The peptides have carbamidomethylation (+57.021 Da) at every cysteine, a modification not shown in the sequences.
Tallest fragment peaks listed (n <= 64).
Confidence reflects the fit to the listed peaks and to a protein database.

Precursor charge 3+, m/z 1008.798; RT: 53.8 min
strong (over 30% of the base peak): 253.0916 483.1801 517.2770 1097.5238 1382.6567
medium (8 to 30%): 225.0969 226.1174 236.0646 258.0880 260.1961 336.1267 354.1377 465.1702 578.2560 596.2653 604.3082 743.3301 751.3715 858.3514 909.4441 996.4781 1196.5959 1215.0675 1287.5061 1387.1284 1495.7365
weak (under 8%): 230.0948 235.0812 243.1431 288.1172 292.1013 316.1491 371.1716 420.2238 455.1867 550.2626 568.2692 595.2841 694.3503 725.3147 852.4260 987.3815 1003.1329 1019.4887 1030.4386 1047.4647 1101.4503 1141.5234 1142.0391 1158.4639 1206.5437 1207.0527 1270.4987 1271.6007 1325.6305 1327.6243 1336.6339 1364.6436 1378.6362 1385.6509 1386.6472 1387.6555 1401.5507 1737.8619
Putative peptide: DHTEIFDENGENKIGEVTSGTFSPCLK
How sure: confident, 99%
PTMs: only the fixed ones
Molecular formula: C129H198N34O48S
Bonds covered: 24 of 26
Source protein: Aminomethyltransferase (GDCT, B7S451)
Organism: Phaeodactylum tricornutum
Neutral mass: 3023.372 Da
Fragment assignments:
a2: 225.0969
internal-PC-CO: 230.0948
b2-H2O: 235.0812
internal-NK: 243.1431
b2: 253.0916
internal-PC: 258.0880
y2: 260.1961
b3-H2O: 336.1267
b3: 354.1377
internal-PCL: 371.1716
y3: 420.2238
a4: 455.1867
b4-H2O: 465.1702
b4: 483.1801
y4: 517.2770
a5: 568.2692
b5-H2O: 578.2560
b5: 596.2653
y5: 604.3082
b6-H2O: 725.3147
b6: 743.3301
y6: 751.3715
y7: 852.4260
b7: 858.3514
y8: 909.4441
y9: 996.4781
precursor-NH3+++: 1003.1329
y19++: 1019.4887
y10: 1097.5238
b9: 1101.4503
y21++: 1141.5234
b10: 1158.4639
y11: 1196.5959
y22-NH3++: 1206.5437
y22-NH3++ isotope: 1207.0527
y22++: 1215.0675
y23++: 1271.6007
b11: 1287.5061
y12: 1325.6305
y24-NH3++: 1327.6243
y13-H2O: 1364.6436
y13: 1382.6567
y25++: 1386.6472
b12: 1401.5507
y14: 1495.7365
y16: 1737.8619

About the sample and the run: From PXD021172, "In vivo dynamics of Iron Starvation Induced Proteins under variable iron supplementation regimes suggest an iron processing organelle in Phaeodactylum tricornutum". The sample was prepared from Phaeodactylum tricornutum. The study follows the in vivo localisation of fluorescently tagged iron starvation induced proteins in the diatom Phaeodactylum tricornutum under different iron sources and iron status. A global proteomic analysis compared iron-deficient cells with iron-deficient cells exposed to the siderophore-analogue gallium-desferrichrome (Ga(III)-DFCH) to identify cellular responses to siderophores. Sample details: material: cells. Proteolysis was carried out with trypsin. The measurements were made on Q Exactive Plus.